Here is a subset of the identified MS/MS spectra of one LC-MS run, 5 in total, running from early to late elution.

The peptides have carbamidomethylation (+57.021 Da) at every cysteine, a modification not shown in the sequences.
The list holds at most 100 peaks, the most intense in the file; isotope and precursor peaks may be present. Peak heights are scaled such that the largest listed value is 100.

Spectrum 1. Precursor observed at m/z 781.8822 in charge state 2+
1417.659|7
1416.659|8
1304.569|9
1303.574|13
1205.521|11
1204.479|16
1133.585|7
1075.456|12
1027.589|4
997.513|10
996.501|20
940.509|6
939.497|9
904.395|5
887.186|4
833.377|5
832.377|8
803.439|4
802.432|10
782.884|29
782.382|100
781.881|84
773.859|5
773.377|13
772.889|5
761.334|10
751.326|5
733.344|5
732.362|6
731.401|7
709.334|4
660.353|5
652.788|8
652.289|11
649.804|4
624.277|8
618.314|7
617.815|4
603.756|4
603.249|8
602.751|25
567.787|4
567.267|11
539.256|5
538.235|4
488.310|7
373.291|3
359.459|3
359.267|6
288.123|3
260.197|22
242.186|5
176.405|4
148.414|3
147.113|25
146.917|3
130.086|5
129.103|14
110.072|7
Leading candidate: VNDTHGHAAGDEVLK - 0.99
Share of listed intensity explained: 86% | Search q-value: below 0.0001
Peak labels:
ion	m/z
imm H	110.072
y1-H2O+	129.103
y1-NH3+	130.086
y1+	147.113
y2-H2O+	242.186
y2+	260.197
y3+	359.267
y4+	488.310
b11++	538.235
b12++	602.751
b12++ iso1	603.249
b12++ iso2	603.756
y12++	617.815
b6+	624.277
b13++	652.289
b13++ iso1	652.788
y6+	660.353
y7+	731.401
y14++	732.362
a7+	733.344
b7+	761.334
prec-H2O++	772.889
prec-NH3++	773.377
prec++	781.881
prec++ iso1	782.382
prec++ iso2	782.884
y8+	802.432
y8+ iso1	803.439
b8+	832.377
b8+ iso1	833.377
y9+	939.497
y10+	996.501
y10+ iso1	997.513
b11+	1075.456
y11+	1133.585
b12+	1204.479
b13+	1303.574
b13+ iso1	1304.569
b14+	1416.659
b14+ iso1	1417.659

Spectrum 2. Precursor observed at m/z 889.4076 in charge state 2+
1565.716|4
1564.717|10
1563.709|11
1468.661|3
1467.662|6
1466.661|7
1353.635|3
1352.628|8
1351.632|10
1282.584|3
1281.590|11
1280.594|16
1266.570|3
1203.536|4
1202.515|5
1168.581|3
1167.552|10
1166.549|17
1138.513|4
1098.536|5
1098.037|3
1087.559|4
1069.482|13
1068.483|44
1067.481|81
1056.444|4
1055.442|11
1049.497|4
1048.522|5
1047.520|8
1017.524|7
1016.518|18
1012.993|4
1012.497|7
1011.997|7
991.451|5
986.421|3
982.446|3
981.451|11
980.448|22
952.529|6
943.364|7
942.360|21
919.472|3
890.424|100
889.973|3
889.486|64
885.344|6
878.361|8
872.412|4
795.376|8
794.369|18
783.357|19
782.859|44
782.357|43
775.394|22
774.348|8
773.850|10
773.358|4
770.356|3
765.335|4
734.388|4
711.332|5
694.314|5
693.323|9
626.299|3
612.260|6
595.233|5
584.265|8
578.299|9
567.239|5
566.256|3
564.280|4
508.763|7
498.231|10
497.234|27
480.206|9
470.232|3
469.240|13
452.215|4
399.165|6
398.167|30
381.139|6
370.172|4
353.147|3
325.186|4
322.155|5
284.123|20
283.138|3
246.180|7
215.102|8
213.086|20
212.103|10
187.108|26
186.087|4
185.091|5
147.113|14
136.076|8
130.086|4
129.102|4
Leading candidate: DVPDANVSWTDSNMVK - 0.99
Share of listed intensity explained: 58% | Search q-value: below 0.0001
Peak labels:
ion	m/z
y1-H2O+	129.102
y1-NH3+	130.086
y1+	147.113
internal PD-CO	185.091
internal AN	186.087
a2+	187.108
internal PD	213.086
b2+	215.102
y2+	246.180
internal PDA	284.123
internal PDAN	398.167
b5-H2O+	480.206
internal PDANV	497.234
y5+	578.299
a6+	584.265
b6-NH3+	595.233
b6+	612.260
y6+	693.323
b7+	711.332
y14-H2O++	773.358
y14-NH3++	773.850
y14-NH3++ iso1	774.348
y14++	782.357
y14++ iso1	782.859
y14++ iso2	783.357
y7+	794.369
y7+ iso1	795.376
y8+	980.448
y8+ iso1	981.451
y8+ iso2	982.446
y9+	1067.481
y9+ iso1	1068.483
y9+ iso2	1069.482
y10+	1166.549
y10+ iso1	1167.552
y11+	1280.594
y11+ iso1	1281.590
y11+ iso2	1282.584
y12+	1351.632
y12+ iso1	1352.628
y12+ iso2	1353.635
y13+	1466.661
y13+ iso1	1467.662
y13+ iso2	1468.661
y14+	1563.709
y14+ iso1	1564.717
y14+ iso2	1565.716
Probable co-eluting peptide: LDPNWNGGDYYTGQAPNAGLAQAM[Oxidation]K/3 at m/z 890.07, with y5+ 564.280, y7+ 734.388, y10+ 1016.518, y11+ 1087.559

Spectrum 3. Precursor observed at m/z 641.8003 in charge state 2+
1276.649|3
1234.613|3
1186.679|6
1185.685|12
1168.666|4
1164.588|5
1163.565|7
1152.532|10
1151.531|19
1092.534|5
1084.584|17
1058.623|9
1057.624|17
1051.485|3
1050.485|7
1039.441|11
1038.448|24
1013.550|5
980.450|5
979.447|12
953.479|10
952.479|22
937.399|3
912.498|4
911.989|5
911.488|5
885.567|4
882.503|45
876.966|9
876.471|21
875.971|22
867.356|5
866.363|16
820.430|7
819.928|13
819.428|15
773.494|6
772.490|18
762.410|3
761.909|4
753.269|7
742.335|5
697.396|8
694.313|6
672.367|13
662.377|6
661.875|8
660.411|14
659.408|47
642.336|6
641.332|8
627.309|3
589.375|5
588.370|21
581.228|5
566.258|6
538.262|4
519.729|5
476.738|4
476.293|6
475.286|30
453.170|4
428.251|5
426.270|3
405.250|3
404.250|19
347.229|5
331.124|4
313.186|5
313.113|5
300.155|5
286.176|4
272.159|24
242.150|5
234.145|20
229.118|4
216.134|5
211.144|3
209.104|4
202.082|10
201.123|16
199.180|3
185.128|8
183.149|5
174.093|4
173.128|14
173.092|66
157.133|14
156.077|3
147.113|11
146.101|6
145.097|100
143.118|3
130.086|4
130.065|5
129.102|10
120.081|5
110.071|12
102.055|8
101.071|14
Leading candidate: NSEPLDFDFAK - 0.90
Share of listed intensity explained: 13% | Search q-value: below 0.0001
Peak labels:
ion	m/z
imm E	102.055
imm F	120.081
y1-H2O+	129.102
y1-NH3+	130.086
y1+	147.113
y2-NH3+	201.123
b2+	202.082
b3-H2O+	313.113
b3+	331.124
y8++	476.738
y5+	627.309
y6+	742.335
y8+	952.479
y8+ iso1	953.479
y10-NH3+	1151.531
y10-NH3+ iso1	1152.532
Probable co-eluting peptide: TAIDEAHQGDIIAIAGLSK/3 at m/z 641.68, with b2+ 173.092, y2+ 234.145, b3+ 286.176, y3+ 347.229, y4+ 404.250, y5+ 475.286, y6+ 588.370, y7+ 659.408, y8+ 772.490, b10+ 1038.448, y11+ 1057.624, y12+ 1185.685

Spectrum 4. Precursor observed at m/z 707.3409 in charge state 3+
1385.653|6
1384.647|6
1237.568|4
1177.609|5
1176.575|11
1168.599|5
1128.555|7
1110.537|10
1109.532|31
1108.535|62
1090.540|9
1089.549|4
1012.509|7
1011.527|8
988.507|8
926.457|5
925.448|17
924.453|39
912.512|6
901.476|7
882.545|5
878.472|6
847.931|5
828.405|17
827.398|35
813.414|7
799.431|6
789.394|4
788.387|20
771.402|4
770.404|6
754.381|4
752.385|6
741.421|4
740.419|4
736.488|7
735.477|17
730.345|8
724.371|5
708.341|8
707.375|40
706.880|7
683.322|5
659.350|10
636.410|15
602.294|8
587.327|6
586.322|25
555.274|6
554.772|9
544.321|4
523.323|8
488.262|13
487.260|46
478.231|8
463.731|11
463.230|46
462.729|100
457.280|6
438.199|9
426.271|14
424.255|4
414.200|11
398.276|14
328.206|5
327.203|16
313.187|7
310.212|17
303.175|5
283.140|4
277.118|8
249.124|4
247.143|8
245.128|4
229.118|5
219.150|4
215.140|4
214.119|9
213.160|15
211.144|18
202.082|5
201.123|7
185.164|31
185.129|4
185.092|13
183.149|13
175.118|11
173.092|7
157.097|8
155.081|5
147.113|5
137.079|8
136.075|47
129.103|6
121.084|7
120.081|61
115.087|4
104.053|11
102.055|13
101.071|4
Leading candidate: NSVDLGNIMSTSIEDQIQR - 0.90
Share of listed intensity explained: 10% | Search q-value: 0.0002
Peak labels:
ion	m/z
imm Q	101.071
imm E	102.055
imm M	104.053
y1+	175.118
b2+	202.082
b3-H2O+	283.140
y2+	303.175
y4+	544.321
y5+	659.350
y6+	788.387
y6+ iso1	789.394
b8+	813.414
y7+	901.476
y8+	988.507
y9+	1089.549
y10+	1176.575
Probable co-eluting peptide: LVGGVPIVFEPSPPQDPTNR/3 at m/z 707.04, with b2+ 213.160, b4+ 327.203, b5+ 426.271, y4+ 487.260, b6+ 523.323, y5+ 602.294, b7+ 636.410, y6+ 730.345, b8+ 735.477, y7+ 827.398, b9+ 882.545, y8+ 924.453, y10+ 1108.535, y12+ 1384.647

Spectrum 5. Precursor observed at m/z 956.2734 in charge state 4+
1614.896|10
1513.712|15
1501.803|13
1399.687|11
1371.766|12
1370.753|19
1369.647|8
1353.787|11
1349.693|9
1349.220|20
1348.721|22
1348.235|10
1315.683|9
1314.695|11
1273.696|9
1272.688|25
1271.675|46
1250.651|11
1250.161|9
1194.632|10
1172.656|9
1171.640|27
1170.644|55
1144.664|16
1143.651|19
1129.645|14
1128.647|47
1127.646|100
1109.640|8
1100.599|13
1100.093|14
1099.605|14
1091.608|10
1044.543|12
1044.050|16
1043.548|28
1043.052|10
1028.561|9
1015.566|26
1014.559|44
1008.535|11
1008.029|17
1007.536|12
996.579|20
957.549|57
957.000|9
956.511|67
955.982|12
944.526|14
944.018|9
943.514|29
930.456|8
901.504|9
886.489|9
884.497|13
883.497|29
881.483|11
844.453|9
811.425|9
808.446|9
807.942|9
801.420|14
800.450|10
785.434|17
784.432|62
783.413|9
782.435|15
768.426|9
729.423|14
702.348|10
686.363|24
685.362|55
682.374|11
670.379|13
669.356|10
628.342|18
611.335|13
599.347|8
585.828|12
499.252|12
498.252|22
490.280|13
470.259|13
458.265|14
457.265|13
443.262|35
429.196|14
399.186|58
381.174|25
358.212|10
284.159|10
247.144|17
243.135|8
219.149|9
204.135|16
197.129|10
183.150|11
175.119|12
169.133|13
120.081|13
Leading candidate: FVVGPVTSGVAIPVSDVLAENGVLMVTPTATAPDLTKR - 0.99
Share of listed intensity explained: 48% | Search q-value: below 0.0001
Peak labels:
ion	m/z
imm F	120.081
y1+	175.119
a2+	219.149
b2+	247.144
internal PVS	284.159
internal PVSD	399.186
internal PVSDV	498.252
internal PVSDV iso1	499.252
y11++	585.828
b6+	599.347
internal PVSDVL	611.335
y6+	729.423
y7-H2O+	782.435
y7+	800.450
y15++	807.942
y15++ iso1	808.446
b9+	844.453
y8-H2O+	883.497
y8-H2O+ iso1	884.497
y8+	901.504
b10+	943.514
y19++	1007.536
y19++ iso1	1008.029
y19++ iso2	1008.535
b11+	1014.559
b11+ iso1	1015.566
y20++	1043.052
y21++	1099.605
b12-H2O+	1109.640
b12+	1127.646
b12+ iso1	1128.647
b12+ iso2	1129.645
y11+	1170.644
y11+ iso1	1171.640
y24++	1250.161
y12+	1271.675
y12+ iso1	1272.688
y12+ iso2	1273.696
y26++	1348.235
y13+	1370.753
y13+ iso1	1371.766
y14+	1501.803
y15+	1614.896

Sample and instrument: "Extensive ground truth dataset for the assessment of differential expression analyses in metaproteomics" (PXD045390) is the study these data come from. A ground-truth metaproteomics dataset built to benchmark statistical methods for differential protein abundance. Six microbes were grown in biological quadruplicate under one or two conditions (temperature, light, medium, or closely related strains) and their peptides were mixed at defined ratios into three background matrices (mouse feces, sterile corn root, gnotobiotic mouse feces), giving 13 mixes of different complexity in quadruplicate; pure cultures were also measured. The digestion used trypsin. MS/MS on Orbitrap Exploris 480, fragmentation by HCD.